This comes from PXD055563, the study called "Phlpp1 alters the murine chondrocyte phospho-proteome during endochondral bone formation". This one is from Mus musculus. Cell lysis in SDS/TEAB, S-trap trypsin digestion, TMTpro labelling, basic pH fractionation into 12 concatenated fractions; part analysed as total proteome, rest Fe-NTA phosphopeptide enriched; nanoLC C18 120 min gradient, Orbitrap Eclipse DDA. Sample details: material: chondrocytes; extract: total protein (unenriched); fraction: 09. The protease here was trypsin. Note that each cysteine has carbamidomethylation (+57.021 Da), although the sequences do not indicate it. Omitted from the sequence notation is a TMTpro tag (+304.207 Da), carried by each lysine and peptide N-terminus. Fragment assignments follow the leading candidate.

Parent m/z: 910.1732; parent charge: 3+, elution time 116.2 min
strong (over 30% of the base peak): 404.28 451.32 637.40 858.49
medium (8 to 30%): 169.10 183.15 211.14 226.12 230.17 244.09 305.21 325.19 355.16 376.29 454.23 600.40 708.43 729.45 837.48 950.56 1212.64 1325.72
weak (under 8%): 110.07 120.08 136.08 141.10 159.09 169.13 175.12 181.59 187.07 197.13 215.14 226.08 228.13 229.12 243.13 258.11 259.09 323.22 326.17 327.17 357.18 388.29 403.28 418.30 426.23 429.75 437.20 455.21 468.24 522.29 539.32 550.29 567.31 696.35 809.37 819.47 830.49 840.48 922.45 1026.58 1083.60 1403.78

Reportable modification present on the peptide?
No modification to report.

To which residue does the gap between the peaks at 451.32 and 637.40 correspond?
The difference is 186.08, which corresponds to tryptophan (W), residue mass 186.08.

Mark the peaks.
451.32 y1 +K
637.40 y2 +W
708.43 y3 +A
837.48 y4 +E
950.56 y5 +I
1403.78 y9
404.28 b1 +V
600.40 b3 +PV
729.45 b4 +E
858.49 b5 +E
1026.58 b7 +PA
1083.60 b8 +G
1212.64 b9 +E
1325.72 b10 +L
819.47 y4-18
840.48 b5-18
376.29 a1
830.49 a5
141.10 int PA-28
169.10 int PA
169.13 int PV-28
183.15 int LP-28
187.07 int GE
197.13 int PV
211.14 int LP
215.14 int EL-28
226.08 int NE-18
226.12 int PAG
228.13 int LN
229.12 int VE
243.13 int EL
244.09 int NE
258.11 int AGE
259.09 int EE
325.19 int PLN
326.17 int PVE
355.16 int EPAG
357.18 int LNE
454.23 int PLNE
455.21 int PVEE
468.24 int PAGEL
567.31 int PLNEI
696.35 int PLNEIE
159.09 imm W
305.21 tag ion

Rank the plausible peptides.
VPVEEPAGELPLNEIEAWK 99%

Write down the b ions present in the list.
b1, b3, b4, b5, b7, b8, b9 and b10.

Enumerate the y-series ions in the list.
y1, y2, y3, y4, y5 and y9.